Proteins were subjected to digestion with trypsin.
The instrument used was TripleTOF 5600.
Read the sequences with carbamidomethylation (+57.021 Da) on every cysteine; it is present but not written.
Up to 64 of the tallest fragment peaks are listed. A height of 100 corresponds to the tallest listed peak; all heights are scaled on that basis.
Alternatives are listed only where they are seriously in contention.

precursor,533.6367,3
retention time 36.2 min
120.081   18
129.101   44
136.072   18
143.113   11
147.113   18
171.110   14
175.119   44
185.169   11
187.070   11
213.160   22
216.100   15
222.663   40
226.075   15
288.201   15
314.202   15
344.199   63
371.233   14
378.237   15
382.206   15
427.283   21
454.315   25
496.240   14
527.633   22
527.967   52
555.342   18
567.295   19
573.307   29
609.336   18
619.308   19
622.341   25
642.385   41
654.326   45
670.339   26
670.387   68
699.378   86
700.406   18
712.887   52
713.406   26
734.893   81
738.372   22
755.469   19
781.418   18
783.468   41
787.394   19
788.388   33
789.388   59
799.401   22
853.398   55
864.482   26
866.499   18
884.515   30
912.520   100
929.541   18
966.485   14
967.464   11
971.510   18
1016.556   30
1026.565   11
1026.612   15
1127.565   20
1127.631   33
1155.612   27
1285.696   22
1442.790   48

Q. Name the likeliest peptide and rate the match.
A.
1) LAIRESIENEIRR - almost certain

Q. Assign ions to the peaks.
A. 175.12 y1+, 344.20 y5++, 1016.56 y8+, 573.31 y9++, 454.32 b4+, 670.39 b6+, 783.47 b7+, 912.52 b8+, 1026.57 b9+, 1155.61 b10+, 712.89 b12++, 427.28 y3-NH3+, 555.34 y4-H2O+, 799.40 y6-NH3+, 1127.57 y9-H2O+, 699.38 y11-NH3++, 734.89 y12-NH3++, 527.63 prec-H2O+++, 527.97 prec-NH3+++

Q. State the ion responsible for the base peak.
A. That peak, m/z 912.520, is b8+: the first 8 residues (LAIRESIE), charge 1+.